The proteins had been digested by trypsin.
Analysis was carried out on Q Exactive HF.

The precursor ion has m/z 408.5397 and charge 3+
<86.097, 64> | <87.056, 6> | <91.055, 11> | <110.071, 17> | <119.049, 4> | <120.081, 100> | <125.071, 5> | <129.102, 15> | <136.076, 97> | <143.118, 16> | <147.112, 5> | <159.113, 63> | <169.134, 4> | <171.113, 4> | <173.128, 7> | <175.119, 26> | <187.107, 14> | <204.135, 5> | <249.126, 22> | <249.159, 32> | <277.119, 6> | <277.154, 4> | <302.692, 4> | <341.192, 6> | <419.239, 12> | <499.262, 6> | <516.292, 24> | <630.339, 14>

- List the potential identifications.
  YIFETASAHGK
P(correct): 99%

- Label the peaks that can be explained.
  86.097,Imm-L/I
110.071,Imm-H
120.081,Imm-F
129.102,y1-18
136.076,Imm-Y
147.112,y1
187.107,y2-17
204.135,y2
249.159,a2
277.119,internal FE
277.154,b2
341.192,y3
499.262,y5

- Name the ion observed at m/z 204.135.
  The ion at m/z 204.135 is y2, corresponding to the last 2 residues (GK), charge 1+.